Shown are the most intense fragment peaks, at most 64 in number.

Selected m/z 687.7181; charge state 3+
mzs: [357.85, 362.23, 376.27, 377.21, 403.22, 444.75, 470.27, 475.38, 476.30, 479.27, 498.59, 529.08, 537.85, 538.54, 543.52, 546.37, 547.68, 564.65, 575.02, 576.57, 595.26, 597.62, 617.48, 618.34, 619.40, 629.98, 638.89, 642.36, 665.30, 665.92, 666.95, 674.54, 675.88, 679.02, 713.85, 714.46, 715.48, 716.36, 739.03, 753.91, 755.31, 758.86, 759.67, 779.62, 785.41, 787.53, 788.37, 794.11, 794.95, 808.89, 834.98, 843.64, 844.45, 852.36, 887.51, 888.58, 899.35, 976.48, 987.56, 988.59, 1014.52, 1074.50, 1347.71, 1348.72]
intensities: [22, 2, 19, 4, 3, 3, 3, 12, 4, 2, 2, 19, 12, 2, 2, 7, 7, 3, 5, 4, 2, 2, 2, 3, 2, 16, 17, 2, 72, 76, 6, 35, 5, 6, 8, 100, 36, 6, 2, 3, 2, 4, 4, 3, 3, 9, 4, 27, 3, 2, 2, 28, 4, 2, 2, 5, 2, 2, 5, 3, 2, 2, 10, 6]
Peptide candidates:
* [+229.1629]-C[+57.0215]NALVTSVDSAPAAVK[+229.1629] (prob. 0.99)
Elemental formula: C83[13C]8H155N21[15N]2O28S
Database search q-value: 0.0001
Precursor neutral mass: 2060.132 Da
Order not shown by the fragments: C1-N2, A3-V5, S7-V8
Assignments: [(376.27, "y1 +K[+229.1629]"), (475.38, "y2 +V"), (546.37, "y3 +A"), (617.48, "y4 +A"), (714.46, "y5 +P"), (357.85, "y5(2+)"), (987.56, "y8 +DSA"), (779.62, "y14(2+)"), (787.53, "b5"), (888.58, "b6 +T"), (1074.50, "b8 +SV"), (537.85, "b8(2+)"), (595.26, "b9(2+) +D"), (638.89, "b10(2+) +S"), (1347.71, "b11 +A"), (674.54, "b11(2+)"), (794.11, "b14(2+) +PAA"), (843.64, "b15(2+) +V"), (529.08, "b8-18(2+)"), (629.98, "b10-18(2+)"), (665.30, "b11-18(2+)"), (713.85, "b12-18(2+)"), (362.23, "a1"), (377.21, "y1 iso1"), (715.48, "y5 iso1"), (788.37, "b5 iso1"), (988.59, "y8 iso1"), (1348.72, "b11 iso1")]

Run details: The sample was prepared from Homo sapiens. Experimental condition: fraction: 5. Proteolytic enzyme: trypsin. Note that the data were acquired on Orbitrap Fusion Lumos with CID fragmentation. Fragment masses are of low resolution, good to about 0.5 m/z.